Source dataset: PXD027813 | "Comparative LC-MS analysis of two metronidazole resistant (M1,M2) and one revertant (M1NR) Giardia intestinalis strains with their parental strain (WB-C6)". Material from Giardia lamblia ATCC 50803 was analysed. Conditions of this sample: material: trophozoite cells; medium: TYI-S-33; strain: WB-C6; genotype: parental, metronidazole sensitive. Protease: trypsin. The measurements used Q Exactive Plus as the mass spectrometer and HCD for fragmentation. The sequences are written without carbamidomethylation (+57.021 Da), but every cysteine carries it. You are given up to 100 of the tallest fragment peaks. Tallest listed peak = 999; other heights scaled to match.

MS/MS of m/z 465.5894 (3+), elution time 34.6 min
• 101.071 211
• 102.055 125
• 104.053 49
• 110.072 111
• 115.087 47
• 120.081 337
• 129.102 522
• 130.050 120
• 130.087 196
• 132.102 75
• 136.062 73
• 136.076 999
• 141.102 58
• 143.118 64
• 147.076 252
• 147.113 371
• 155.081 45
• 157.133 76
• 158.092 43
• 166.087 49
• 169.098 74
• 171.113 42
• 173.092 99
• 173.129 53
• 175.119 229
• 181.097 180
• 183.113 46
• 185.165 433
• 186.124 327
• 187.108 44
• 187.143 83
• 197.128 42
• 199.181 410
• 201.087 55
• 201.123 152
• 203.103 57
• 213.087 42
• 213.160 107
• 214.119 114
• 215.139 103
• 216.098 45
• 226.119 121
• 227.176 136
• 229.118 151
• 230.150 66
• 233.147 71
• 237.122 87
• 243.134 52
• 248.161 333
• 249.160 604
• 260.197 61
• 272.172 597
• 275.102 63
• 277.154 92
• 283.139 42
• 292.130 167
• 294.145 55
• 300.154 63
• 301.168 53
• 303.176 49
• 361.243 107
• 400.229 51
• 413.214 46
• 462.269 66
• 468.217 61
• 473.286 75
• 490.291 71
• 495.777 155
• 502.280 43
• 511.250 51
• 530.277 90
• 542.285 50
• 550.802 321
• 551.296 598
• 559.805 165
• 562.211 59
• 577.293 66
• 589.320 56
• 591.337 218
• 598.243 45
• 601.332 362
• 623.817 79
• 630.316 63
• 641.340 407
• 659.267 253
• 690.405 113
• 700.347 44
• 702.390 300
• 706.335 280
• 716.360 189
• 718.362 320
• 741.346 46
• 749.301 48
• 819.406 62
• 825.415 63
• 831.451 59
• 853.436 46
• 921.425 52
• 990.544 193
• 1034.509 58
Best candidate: IYQGDKVTEITK - 0.99
Modified residues: none
Chemical formula: C62H103N15O21
Theoretical neutral mass: 1393.7453 Da
Error: +0.8 ppm
Intensity explained: 40%
Protein match: Uncharacterized protein (GL50803_0023004, A8BGN4)
Position in protein: 64-75
Stretches of unproven order: G4-K6
Fragment annotation: 101.071: imm Q, 102.055: imm E, 129.102: y1-H2O, 130.087: y1-NH3, 136.076: imm Y, 147.113: y1, 230.150: y2-H2O, 248.161: y2, 249.160: a2, 277.154: b2, 361.243: y3, 490.291: y4, 495.777: y9^2, 550.802: y10-H2O^2, 551.296: y10-NH3^2, 559.805: y10^2, 591.337: y5, 641.340: y11^2, 690.405: y6, 990.544: y9, 1034.509: b9